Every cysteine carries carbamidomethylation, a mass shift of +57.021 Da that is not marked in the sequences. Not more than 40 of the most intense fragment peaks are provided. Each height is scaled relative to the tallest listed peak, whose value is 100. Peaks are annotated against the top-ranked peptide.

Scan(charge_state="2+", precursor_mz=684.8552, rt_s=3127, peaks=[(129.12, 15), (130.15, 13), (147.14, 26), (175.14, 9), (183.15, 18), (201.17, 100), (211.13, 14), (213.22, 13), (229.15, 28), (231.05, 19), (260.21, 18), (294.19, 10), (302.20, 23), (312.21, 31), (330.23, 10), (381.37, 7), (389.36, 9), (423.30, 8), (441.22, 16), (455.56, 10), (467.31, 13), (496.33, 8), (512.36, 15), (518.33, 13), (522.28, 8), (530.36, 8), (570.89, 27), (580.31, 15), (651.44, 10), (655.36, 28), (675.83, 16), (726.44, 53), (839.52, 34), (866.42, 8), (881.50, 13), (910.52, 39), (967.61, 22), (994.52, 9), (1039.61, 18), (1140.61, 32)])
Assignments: 147.14 y1 +K | 260.21 y2 +L | 389.36 y3 +E | 518.33 y4 +E | 655.36 y5 +H | 726.44 y6 +A | 839.52 y7 +I | 910.52 y8 +A | 1039.61 y9 +E | 1140.61 y10 +T | 570.89 y10(2+) | 229.15 b2 +EV | 330.23 b3 +T | 530.36 b5 +EA | 129.12 y1-H2O | 211.13 b2-H2O | 312.21 b3-H2O | 441.22 b4-H2O | 512.36 b5-H2O | 201.17 a2 | 302.20 a3 | 675.83 precursor-H2O(2+)
ID: EVTEAIAHEELK
Assignment confidence: almost certain
Modified residues: none
Intensity explained: 73%
Bonds covered: 10 of 11
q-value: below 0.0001
Order taken from the database: E1-V2

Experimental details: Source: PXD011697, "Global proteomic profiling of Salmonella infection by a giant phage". Derived from Salmonella phage SPN3US. Conditions of this sample: material: cells; medium: M9CA medium with glucose. Peptides were produced with trypsin as the protease. Instrument of acquisition: Orbitrap Fusion Lumos. Low-resolution MS/MS; allow 0.5 m/z on fragment masses.